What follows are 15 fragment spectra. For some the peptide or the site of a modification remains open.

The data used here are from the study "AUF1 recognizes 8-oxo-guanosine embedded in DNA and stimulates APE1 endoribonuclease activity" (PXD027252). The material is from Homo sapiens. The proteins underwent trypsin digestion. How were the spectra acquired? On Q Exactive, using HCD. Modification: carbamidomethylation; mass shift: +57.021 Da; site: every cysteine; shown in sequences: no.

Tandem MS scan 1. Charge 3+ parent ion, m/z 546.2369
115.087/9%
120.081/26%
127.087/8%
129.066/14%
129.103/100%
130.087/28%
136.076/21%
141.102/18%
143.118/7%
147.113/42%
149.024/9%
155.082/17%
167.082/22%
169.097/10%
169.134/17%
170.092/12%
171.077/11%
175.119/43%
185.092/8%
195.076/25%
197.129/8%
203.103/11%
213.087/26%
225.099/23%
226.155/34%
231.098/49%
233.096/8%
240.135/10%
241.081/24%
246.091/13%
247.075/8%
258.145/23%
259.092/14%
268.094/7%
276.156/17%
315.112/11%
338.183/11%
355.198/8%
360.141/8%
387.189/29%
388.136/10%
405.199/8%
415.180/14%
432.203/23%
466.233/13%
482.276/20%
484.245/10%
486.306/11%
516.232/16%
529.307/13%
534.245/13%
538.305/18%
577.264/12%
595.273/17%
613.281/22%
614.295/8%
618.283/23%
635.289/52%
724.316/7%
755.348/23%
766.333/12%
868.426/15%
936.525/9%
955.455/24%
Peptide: EEPKEEEMTEEEK
Chance of being right: 99%
Explained peaks:
| m/z | ion |
|---|---|
| 147.11 | y1 |
| 276.16 | y2 |
| 405.20 | y3 |
| 203.10 | y3++ |
| 534.25 | y4 |
| 635.29 | y5 |
| 766.33 | y6 |
| 259.09 | b2 |
| 484.25 | b4 |
| 613.28 | b5 |
| 129.10 | y1-H2O |
| 130.09 | y1-NH3 |
| 258.15 | y2-H2O |
| 387.19 | y3-H2O |
| 516.23 | y4-H2O |
| 241.08 | b2-H2O |
| 466.23 | b4-H2O |
| 595.27 | b5-H2O |
| 724.32 | b6-H2O |
| 231.10 | a2 |
| 355.20 | internal EPK |
| 360.14 | internal TEE |
| 388.14 | internal EEE |

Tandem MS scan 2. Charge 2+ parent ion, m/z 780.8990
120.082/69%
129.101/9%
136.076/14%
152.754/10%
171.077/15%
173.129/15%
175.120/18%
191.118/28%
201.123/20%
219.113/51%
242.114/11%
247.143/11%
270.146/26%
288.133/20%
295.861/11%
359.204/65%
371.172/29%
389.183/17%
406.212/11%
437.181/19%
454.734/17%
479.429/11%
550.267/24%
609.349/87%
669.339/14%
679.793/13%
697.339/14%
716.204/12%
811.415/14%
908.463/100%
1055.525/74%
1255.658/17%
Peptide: FASTVFPSDHIPSR
Chance of being right: 99%
Explained peaks:
| m/z | ion |
|---|---|
| 175.12 | y1 |
| 359.20 | y3 |
| 609.35 | y5 |
| 811.42 | y7 |
| 406.21 | y7++ |
| 908.46 | y8 |
| 454.73 | y8++ |
| 1055.53 | y9 |
| 1255.66 | y11 |
| 219.11 | b2 |
| 288.13 | b3-H2O |
| 389.18 | b4-H2O |
| 191.12 | a2 |
| 173.13 | internal TV-CO |
| 201.12 | internal TV |
| 247.14 | internal VF |
| 437.18 | internal PSDH |
| 550.27 | internal PSDHI |
| 120.08 | F immonium |

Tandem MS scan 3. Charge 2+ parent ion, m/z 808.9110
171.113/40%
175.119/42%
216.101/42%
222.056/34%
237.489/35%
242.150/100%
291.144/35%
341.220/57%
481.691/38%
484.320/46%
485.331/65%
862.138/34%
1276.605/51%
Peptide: GIAVIVTGQGEQCER
Chance of being right: 90%
Explained peaks:
| m/z | ion |
|---|---|
| 175.12 | y1 |
| 1276.61 | y11 |
| 171.11 | b2 |
| 242.15 | b3 |
| 341.22 | b4 |

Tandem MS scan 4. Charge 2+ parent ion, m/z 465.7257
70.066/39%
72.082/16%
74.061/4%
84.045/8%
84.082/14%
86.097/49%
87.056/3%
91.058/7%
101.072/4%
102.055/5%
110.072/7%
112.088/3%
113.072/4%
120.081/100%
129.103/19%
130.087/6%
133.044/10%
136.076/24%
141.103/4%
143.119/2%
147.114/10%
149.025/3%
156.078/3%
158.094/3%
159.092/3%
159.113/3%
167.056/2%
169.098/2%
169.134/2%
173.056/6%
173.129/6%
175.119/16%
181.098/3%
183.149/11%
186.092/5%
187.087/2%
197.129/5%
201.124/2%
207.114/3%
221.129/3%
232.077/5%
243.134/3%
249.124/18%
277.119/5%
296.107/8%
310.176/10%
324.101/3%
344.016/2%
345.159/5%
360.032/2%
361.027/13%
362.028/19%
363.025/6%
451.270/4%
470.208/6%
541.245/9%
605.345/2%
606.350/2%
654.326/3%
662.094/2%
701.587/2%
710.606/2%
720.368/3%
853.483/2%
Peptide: FEIACYK
Chance of being right: 99%
Explained peaks:
| m/z | ion |
|---|---|
| 147.11 | y1 |
| 310.18 | y2 |
| 470.21 | y3 |
| 541.25 | y4 |
| 654.33 | y5 |
| 277.12 | b2 |
| 129.10 | y1-H2O |
| 130.09 | y1-NH3 |
| 249.12 | a2 |
| 232.08 | internal AC |
| 243.13 | internal EI |
| 296.11 | internal CY-CO |
| 324.10 | internal CY |
| 345.16 | internal IAC |
| 84.05 | E-H2O immonium |
| 84.08 | K-NH3 immonium |
| 86.10 | L/I immonium |
| 102.06 | E immonium |
| 120.08 | F immonium |
| 133.04 | C(cam) immonium |
| 136.08 | Y immonium |

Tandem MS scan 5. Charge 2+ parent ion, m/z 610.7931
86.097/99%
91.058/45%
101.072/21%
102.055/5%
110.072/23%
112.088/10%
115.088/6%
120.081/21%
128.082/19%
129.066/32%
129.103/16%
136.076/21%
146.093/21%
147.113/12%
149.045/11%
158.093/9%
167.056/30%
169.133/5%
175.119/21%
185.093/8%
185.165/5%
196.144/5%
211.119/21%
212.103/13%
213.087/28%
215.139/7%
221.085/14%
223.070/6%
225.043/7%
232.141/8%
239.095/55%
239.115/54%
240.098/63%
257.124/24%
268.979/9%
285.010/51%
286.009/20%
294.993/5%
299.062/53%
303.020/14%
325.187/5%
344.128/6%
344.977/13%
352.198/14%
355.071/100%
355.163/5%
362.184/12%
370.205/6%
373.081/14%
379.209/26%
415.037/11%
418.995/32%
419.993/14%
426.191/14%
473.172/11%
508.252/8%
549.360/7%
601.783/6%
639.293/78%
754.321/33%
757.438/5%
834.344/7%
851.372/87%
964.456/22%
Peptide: QQLPDMEFGR
Chance of being right: 99%
Explained peaks:
| m/z | ion |
|---|---|
| 175.12 | y1 |
| 232.14 | y2 |
| 379.21 | y3 |
| 508.25 | y4 |
| 639.29 | y5 |
| 754.32 | y6 |
| 851.37 | y7 |
| 426.19 | y7++ |
| 964.46 | y8 |
| 257.12 | b2 |
| 370.21 | b3 |
| 158.09 | y1-NH3 |
| 362.18 | y3-NH3 |
| 834.34 | y7-NH3 |
| 239.12 | b2-H2O |
| 240.10 | b2-NH3 |
| 352.20 | b3-H2O |
| 101.07 | a1 |
| 601.78 | prec-H2O++ |
| 185.09 | internal PD-CO |
| 213.09 | internal PD |
| 344.13 | internal PDM |
| 473.17 | internal PDME |
| 86.10 | L/I immonium |
| 102.06 | E immonium |
| 112.09 | R-NH3 immonium |
| 120.08 | F immonium |

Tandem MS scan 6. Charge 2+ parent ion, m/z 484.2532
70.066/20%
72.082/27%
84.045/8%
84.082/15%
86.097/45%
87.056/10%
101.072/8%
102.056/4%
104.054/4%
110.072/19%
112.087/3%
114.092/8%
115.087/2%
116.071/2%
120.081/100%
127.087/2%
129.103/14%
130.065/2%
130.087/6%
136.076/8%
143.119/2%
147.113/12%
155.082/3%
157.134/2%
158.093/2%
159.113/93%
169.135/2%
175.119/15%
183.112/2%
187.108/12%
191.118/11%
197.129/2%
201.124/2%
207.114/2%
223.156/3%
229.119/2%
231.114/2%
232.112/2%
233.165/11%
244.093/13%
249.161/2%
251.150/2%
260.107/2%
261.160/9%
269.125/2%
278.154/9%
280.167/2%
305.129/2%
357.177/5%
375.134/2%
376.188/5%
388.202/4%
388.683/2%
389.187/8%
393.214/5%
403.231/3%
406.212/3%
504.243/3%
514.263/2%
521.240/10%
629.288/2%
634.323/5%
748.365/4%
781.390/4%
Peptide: SVFLDQMK
Chance of being right: 99%
Explained peaks:
| m/z | ion |
|---|---|
| 147.11 | y1 |
| 278.15 | y2 |
| 406.21 | y3 |
| 521.24 | y4 |
| 634.32 | y5 |
| 781.39 | y6 |
| 187.11 | b2 |
| 129.10 | y1-H2O |
| 130.09 | y1-NH3 |
| 388.20 | y3-H2O |
| 389.19 | y3-NH3 |
| 159.11 | a2 |
| 201.12 | internal LD-CO |
| 229.12 | internal LD |
| 232.11 | internal QM-CO |
| 233.17 | internal FL-CO |
| 244.09 | internal DQ |
| 260.11 | internal QM |
| 261.16 | internal FL |
| 357.18 | internal LDQ |
| 375.13 | internal DQM |
| 376.19 | internal FLD |
| 504.24 | internal FLDQ |
| 72.08 | V immonium |
| 84.05 | Q-NH3 immonium |
| 84.08 | K-NH3 immonium |
| 86.10 | L/I immonium |
| 101.07 | Q immonium |
| 104.05 | M immonium |
| 120.08 | F immonium |

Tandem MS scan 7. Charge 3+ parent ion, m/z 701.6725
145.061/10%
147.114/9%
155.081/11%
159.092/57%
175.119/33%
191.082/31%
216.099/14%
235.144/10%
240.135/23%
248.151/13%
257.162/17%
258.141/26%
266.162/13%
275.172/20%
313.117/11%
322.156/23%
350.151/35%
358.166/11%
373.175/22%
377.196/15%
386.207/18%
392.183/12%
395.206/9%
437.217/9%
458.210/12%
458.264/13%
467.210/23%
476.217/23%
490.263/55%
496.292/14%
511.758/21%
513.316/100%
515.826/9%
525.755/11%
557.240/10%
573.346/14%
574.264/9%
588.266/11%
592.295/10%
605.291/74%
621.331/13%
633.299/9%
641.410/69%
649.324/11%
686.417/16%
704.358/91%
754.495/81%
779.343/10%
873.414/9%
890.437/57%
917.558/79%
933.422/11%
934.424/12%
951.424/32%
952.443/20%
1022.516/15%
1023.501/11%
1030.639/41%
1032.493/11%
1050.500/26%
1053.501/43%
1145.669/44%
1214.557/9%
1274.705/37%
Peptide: HKEPGSGSGGGVYWVDSQQK
Chance of being right: 99%
Explained peaks:
| m/z | ion |
|---|---|
| 147.11 | y1 |
| 275.17 | y2 |
| 490.26 | y4 |
| 605.29 | y5 |
| 704.36 | y6 |
| 890.44 | y7 |
| 1053.50 | y8 |
| 266.16 | b2 |
| 395.21 | b3 |
| 951.42 | b11 |
| 476.22 | b11++ |
| 1050.50 | b12 |
| 525.76 | b12++ |
| 257.16 | y2-H2O |
| 386.21 | y3-NH3 |
| 588.27 | y5-NH3 |
| 873.41 | y7-NH3 |
| 248.15 | b2-H2O |
| 377.20 | b3-H2O |
| 933.42 | b11-H2O |
| 467.21 | b11-H2O++ |
| 1032.49 | b12-H2O |
| 145.06 | internal GS |
| 155.08 | internal PG |
| 216.10 | internal SQ |
| 322.16 | internal YW-CO |
| 350.15 | internal YW |
| 159.09 | W immonium |
| 934.42 | b11-H2O iso1 |

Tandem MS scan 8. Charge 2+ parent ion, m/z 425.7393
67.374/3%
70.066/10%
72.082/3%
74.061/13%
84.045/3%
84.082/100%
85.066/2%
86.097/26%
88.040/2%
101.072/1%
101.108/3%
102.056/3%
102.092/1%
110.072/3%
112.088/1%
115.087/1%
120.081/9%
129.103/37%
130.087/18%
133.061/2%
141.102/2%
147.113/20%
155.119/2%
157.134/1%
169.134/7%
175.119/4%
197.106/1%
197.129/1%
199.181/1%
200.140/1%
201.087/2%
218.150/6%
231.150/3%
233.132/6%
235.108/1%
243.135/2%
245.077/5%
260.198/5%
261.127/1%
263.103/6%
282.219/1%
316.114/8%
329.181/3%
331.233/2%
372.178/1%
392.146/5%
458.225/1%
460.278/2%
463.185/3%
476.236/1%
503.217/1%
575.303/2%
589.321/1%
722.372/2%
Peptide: KFDEALK
Chance of being right: 99%
Explained peaks:
| m/z | ion |
|---|---|
| 147.11 | y1 |
| 260.20 | y2 |
| 331.23 | y3 |
| 460.28 | y4 |
| 575.30 | y5 |
| 722.37 | y6 |
| 129.10 | y1-H2O |
| 130.09 | y1-NH3 |
| 503.22 | b4-NH3 |
| 101.11 | a1 |
| 316.11 | internal DEA |
| 392.15 | internal FDE |
| 463.19 | internal FDEA |
| 84.05 | E-H2O immonium |
| 84.08 | K-NH3 immonium |
| 86.10 | L/I immonium |
| 88.04 | D immonium |
| 102.06 | E immonium |
| 120.08 | F immonium |

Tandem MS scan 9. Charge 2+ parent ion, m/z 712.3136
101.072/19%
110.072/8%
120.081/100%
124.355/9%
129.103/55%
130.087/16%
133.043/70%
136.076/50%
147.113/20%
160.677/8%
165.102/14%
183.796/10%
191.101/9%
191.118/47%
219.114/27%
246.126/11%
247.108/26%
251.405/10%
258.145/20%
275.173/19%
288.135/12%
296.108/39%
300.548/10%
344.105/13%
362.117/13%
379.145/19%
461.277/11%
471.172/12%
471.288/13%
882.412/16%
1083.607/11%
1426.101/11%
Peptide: AFCYFCNSVQK
Chance of being right: 99%
Explained peaks:
| m/z | ion |
|---|---|
| 147.11 | y1 |
| 275.17 | y2 |
| 461.28 | y4 |
| 882.41 | y7 |
| 219.11 | b2 |
| 379.15 | b3 |
| 129.10 | y1-H2O |
| 130.09 | y1-NH3 |
| 258.15 | y2-NH3 |
| 191.12 | a2 |
| 344.11 | internal CNS-H2O |
| 362.12 | internal CNS |
| 471.17 | internal FCY |
| 101.07 | Q immonium |
| 120.08 | F immonium |
| 133.04 | C(cam) immonium |
| 136.08 | Y immonium |

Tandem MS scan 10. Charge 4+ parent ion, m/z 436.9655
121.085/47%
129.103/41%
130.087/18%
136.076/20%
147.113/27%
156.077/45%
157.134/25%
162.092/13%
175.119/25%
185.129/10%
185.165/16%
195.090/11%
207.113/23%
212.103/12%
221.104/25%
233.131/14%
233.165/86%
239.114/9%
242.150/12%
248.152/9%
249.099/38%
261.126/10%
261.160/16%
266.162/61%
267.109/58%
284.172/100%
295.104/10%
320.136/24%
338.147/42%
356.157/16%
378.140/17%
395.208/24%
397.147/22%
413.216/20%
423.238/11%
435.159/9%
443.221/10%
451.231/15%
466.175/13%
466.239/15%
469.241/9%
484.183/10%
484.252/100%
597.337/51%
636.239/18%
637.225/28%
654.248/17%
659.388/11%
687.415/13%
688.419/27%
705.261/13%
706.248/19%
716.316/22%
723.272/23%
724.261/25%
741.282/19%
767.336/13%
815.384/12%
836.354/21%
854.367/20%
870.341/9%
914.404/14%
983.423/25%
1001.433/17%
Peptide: FLQEHGSDSFLAEHK
Chance of being right: 99%
Explained peaks:
| m/z | ion |
|---|---|
| 147.11 | y1 |
| 284.17 | y2 |
| 413.22 | y3 |
| 207.11 | y3++ |
| 484.25 | y4 |
| 162.09 | y4+++ |
| 597.34 | y5 |
| 261.16 | b2 |
| 914.40 | b8 |
| 1001.43 | b9 |
| 129.10 | y1-H2O |
| 130.09 | y1-NH3 |
| 266.16 | y2-H2O |
| 395.21 | y3-H2O |
| 466.24 | y4-H2O |
| 983.42 | b9-H2O |
| 233.17 | a2 |
| 320.14 | internal AEH-H2O |
| 338.15 | internal AEH |
| 397.15 | internal HGSD |
| 451.23 | internal LAEH |

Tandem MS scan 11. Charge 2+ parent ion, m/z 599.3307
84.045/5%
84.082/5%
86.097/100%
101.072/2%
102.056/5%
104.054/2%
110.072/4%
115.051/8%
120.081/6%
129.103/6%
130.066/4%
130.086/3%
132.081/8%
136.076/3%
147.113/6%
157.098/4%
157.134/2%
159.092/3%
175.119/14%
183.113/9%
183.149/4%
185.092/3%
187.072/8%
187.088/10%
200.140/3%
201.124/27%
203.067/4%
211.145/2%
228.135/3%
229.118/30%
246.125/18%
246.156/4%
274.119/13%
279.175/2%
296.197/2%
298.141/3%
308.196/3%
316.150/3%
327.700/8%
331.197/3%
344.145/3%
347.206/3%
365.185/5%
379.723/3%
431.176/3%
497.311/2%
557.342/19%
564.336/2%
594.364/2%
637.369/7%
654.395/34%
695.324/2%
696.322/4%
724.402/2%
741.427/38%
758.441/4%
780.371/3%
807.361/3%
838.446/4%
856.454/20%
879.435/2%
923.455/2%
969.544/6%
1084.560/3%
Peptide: LDIDSPPITAR
Chance of being right: 99%
Explained peaks:
| m/z | ion |
|---|---|
| 175.12 | y1 |
| 246.16 | y2 |
| 347.21 | y3 |
| 557.34 | y5 |
| 279.18 | y5++ |
| 654.40 | y6 |
| 327.70 | y6++ |
| 741.43 | y7 |
| 856.45 | y8 |
| 969.54 | y9 |
| 1084.56 | y10 |
| 229.12 | b2 |
| 637.37 | y6-NH3 |
| 724.40 | y7-NH3 |
| 838.45 | y8-H2O |
| 201.12 | a2 |
| 157.10 | internal SP-CO |
| 183.15 | internal PI-CO |
| 185.09 | internal SP |
| 203.07 | internal DS |
| 211.15 | internal PI |
| 298.14 | internal IDS-H2O |
| 308.20 | internal PPI |
| 316.15 | internal IDS |
| 344.15 | internal DID |
| 431.18 | internal DIDS |
| 86.10 | L/I immonium |

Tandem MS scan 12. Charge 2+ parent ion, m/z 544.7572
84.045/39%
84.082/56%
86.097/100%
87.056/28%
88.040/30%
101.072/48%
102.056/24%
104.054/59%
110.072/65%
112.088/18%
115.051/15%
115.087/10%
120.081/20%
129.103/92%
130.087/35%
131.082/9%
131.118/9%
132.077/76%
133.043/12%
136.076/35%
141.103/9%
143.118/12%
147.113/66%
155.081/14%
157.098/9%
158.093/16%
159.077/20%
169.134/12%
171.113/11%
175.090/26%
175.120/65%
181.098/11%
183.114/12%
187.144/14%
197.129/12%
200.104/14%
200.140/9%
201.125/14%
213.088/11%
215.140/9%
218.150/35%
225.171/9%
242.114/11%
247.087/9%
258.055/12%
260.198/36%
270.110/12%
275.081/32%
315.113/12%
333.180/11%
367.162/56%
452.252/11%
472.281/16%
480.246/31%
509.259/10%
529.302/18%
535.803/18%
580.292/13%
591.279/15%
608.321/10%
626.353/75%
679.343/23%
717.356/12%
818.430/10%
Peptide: NCSTPGPDIK
Chance of being right: 99%
Explained peaks:
| m/z | ion |
|---|---|
| 147.11 | y1 |
| 260.20 | y2 |
| 472.28 | y4 |
| 529.30 | y5 |
| 626.35 | y6 |
| 275.08 | b2 |
| 129.10 | y1-H2O |
| 130.09 | y1-NH3 |
| 258.06 | b2-NH3 |
| 87.06 | a1 |
| 247.09 | a2 |
| 270.11 | internal GPD |
| 367.16 | internal PGPD |
| 480.25 | internal PGPDI |
| 84.08 | K-NH3 immonium |
| 86.10 | L/I immonium |
| 88.04 | D immonium |
| 133.04 | C(cam) immonium |

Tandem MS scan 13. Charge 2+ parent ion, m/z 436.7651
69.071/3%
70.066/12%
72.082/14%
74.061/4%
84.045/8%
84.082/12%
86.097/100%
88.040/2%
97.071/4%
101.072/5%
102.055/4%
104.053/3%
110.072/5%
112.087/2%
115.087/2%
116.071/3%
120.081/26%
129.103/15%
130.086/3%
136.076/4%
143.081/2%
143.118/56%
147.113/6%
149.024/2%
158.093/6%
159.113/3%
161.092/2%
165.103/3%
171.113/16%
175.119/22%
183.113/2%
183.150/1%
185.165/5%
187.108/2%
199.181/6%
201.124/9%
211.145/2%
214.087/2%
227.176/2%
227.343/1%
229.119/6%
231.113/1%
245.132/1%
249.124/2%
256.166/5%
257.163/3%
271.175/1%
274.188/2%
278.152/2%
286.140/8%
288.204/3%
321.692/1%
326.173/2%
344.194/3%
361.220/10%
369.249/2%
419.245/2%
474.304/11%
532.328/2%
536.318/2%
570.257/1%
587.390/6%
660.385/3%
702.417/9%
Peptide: GLDLISVR
Chance of being right: 99%
Explained peaks:
| m/z | ion |
|---|---|
| 175.12 | y1 |
| 274.19 | y2 |
| 361.22 | y3 |
| 474.30 | y4 |
| 587.39 | y5 |
| 702.42 | y6 |
| 171.11 | b2 |
| 286.14 | b3 |
| 158.09 | y1-NH3 |
| 257.16 | y2-NH3 |
| 344.19 | y3-NH3 |
| 143.12 | a2 |
| 159.11 | internal SV-CO |
| 183.11 | internal IS-H2O |
| 187.11 | internal SV |
| 199.18 | internal LI-CO |
| 201.12 | internal IS |
| 227.18 | internal LI |
| 229.12 | internal LD |
| 72.08 | V immonium |
| 86.10 | L/I immonium |
| 88.04 | D immonium |
| 112.09 | R-NH3 immonium |

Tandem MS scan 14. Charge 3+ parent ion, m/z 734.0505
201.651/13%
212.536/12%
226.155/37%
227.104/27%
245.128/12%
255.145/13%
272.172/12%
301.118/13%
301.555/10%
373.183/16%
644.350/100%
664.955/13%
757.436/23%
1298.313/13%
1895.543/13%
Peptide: KPEYPKPDTQQMIPFQPR
Chance of being right: 60%
Lower-ranked matches: another sequence or form, probability 40%
Explained peaks:
| m/z | ion |
|---|---|
| 272.17 | y2 |
| 644.35 | y5 |
| 757.44 | y6 |
| 226.16 | b2 |
| 255.15 | y2-NH3 |
| 227.10 | internal PE |
| 245.13 | internal PF |

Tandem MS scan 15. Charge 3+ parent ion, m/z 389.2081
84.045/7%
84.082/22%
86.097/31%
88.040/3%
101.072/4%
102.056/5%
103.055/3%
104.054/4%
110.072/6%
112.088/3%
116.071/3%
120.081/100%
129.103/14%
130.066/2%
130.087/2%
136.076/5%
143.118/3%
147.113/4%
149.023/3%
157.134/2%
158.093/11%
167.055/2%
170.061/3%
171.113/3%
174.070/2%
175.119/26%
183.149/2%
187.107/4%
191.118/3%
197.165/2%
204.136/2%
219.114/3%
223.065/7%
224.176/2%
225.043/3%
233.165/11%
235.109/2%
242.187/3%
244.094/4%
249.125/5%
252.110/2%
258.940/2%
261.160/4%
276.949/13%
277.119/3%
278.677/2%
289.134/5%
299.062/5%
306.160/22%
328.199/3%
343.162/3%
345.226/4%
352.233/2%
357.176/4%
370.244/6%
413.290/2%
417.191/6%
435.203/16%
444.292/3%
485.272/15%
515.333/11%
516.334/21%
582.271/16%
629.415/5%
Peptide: KLQDVFEMR
Chance of being right: 99%
Explained peaks:
| m/z | ion |
|---|---|
| 175.12 | y1 |
| 306.16 | y2 |
| 435.20 | y3 |
| 582.27 | y4 |
| 242.19 | b2 |
| 370.24 | b3 |
| 485.27 | b4 |
| 158.09 | y1-NH3 |
| 289.13 | y2-NH3 |
| 417.19 | y3-H2O |
| 224.18 | b2-H2O |
| 352.23 | b3-H2O |
| 244.09 | internal QD |
| 249.13 | internal FE-CO |
| 277.12 | internal FE |
| 343.16 | internal QDV |
| 357.18 | internal LQD |
| 84.05 | E-H2O immonium |
| 84.08 | K-NH3 immonium |
| 86.10 | L/I immonium |
| 88.04 | D immonium |
| 101.07 | Q immonium |
| 102.06 | E immonium |
| 104.05 | M immonium |
| 112.09 | R-NH3 immonium |
| 120.08 | F immonium |